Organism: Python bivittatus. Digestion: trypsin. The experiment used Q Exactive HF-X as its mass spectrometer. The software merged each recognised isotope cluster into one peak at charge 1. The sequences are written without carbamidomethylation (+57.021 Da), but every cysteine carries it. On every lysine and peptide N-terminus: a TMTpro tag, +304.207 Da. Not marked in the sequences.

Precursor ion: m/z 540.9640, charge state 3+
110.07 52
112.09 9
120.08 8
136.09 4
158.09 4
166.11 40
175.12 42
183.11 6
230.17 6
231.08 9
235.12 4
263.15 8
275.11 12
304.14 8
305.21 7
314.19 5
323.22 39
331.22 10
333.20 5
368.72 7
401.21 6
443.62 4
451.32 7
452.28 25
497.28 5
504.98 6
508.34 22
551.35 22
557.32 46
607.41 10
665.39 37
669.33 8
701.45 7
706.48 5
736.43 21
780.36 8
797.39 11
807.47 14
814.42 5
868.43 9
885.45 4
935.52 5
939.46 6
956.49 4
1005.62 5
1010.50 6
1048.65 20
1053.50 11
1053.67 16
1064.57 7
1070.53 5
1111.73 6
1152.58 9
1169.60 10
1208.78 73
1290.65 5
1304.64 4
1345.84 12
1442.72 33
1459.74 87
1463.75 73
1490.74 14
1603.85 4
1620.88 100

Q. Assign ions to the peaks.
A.
175.12	y1
331.22	y2
166.11	y2(2+)
557.32	y4
814.42	y6
885.45	y7
956.49	y8
1070.53	y9
1169.60	y10
452.28	b1
551.35	b2
665.39	b3
736.43	b4
807.47	b5
935.52	b6
1064.57	b7
158.09	y1-NH3
314.19	y2-NH3
669.33	y5-NH3
797.39	y6-NH3
868.43	y7-NH3
939.46	y8-NH3
1053.50	y9-NH3
1152.58	y10-NH3
1620.88	p
112.09	immonium R-NH3
120.08	immonium F
305.21	intact tag

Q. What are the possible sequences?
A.
1) FVNAAQEPERR 0.99

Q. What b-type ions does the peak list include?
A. b1, b2, b3, b4, b5, b6 and b7.

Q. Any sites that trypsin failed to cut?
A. It contains 1, located after R10.

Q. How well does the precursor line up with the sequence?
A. The deviation from the calculated m/z of 540.9641 is -0.2 ppm.